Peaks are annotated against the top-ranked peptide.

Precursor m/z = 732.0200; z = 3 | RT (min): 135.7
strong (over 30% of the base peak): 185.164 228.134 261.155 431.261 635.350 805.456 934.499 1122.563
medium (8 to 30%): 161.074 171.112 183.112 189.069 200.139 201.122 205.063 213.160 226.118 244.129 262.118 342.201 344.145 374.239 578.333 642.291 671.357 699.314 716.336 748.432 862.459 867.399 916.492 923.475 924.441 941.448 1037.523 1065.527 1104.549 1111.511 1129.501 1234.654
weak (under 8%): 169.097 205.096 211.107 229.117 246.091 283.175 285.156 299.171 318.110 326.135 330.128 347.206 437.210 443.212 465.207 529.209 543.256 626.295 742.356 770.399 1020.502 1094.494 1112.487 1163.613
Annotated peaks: internal GM-28 at 161.07 | internal PA at 169.10 | b2 at 171.11 | internal GM at 189.07 | a3 at 200.14 | internal GM[Oxidation] at 205.06 | internal GF at 205.10 | internal GPA at 226.12 | b3 at 228.13 | y2-17 at 244.13 | internal GMG at 246.09 | y2 at 261.16 | internal GFG at 262.12 | internal GNL at 285.16 | internal GME at 318.11 | y3 at 374.24 | y4 at 431.26 | b6-17 at 529.21 | y5 at 578.33 | y6 at 635.35 | b7-17 at 642.29 | b8-17 at 699.31 | b8 at 716.34 | y7 at 748.43 | y8 at 805.46 | b10-17 at 867.40 | y9-18 at 916.49 | y9 at 934.50 | b11 at 941.45 | y11-18 at 1104.55 | b13-17 at 1112.49 | y11 at 1122.56 | b13 at 1129.50
Candidates, best first:
1) GIGM[Oxidation]GNLGPAGMGMEGIGFGINK [99%]
Mods: oxidation on M4
Theoretical neutral mass: 2193.0381 Da
Mass error: +0.0 ppm
Cleavages seen: 14 of 22
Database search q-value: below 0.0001
Protein: Heterogeneous nuclear ribonucleoprotein M (Hnrnpm, Q9D0E1)
Position in protein: 322-344
Protein's organism: Mus musculus

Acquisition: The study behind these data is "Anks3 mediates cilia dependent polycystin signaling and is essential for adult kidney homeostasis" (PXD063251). The material is from Mus musculus. Sample conditions: strain: Pkd1 flox/flox; Pax8rtTA; TetOCre; material: primary kidney cell culture; extract: anti-Anks3 immunoprecipitate, 75 kDa gel band. The digestion used trypsin. The mass spectrometer was Q Exactive Plus.